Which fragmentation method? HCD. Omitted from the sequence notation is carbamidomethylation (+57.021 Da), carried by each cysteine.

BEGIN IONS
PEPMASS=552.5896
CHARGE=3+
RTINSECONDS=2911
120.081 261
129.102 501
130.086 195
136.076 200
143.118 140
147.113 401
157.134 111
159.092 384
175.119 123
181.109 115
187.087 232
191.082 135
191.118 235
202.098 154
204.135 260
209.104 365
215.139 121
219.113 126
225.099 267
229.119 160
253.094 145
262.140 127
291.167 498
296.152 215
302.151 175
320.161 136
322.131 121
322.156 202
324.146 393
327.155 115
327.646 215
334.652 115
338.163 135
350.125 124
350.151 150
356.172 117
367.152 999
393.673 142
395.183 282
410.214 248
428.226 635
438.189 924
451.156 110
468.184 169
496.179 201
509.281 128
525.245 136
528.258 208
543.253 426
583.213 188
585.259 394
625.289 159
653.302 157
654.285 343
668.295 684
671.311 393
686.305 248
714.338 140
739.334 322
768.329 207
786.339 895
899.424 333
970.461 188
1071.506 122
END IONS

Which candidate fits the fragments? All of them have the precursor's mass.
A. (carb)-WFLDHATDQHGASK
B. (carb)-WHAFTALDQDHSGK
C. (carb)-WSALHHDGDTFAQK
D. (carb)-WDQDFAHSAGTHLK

Option B. The matched b and y ions number 1 for A, 15 for B, 1 for C and 1 for D.

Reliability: 99%
Assignments:
y1	147.113
y2	204.135
y3	291.167
y4	428.226
y5	543.253
y6	671.311
y7	786.339
y7++	393.673
y8	899.424
y9	970.461
y10	1071.506
b2	367.152
b3	438.189
b4	585.259
b5	686.305
y1-H2O	129.102
y1-NH3	130.086
y4-H2O	410.214
y5-H2O	525.245
y6-H2O	653.302
y6-NH3	654.285
y6-H2O++	327.155
y6-NH3++	327.646
y7-H2O	768.329
b5-H2O	668.295
b5-H2O++	334.652
b6-H2O	739.334
a1	202.098
internal-HA-CO	181.109
internal-AF-CO	191.118
internal-HA	209.104
internal-AF	219.113
internal-HS	225.099
internal-LD	229.119
internal-DH	253.094
internal-AFT-H2O	302.151
internal-AFT	320.161
internal-HAF	356.172
internal-QDHS	468.184
internal-DQDH	496.179
imm. F	120.081
imm. W	159.092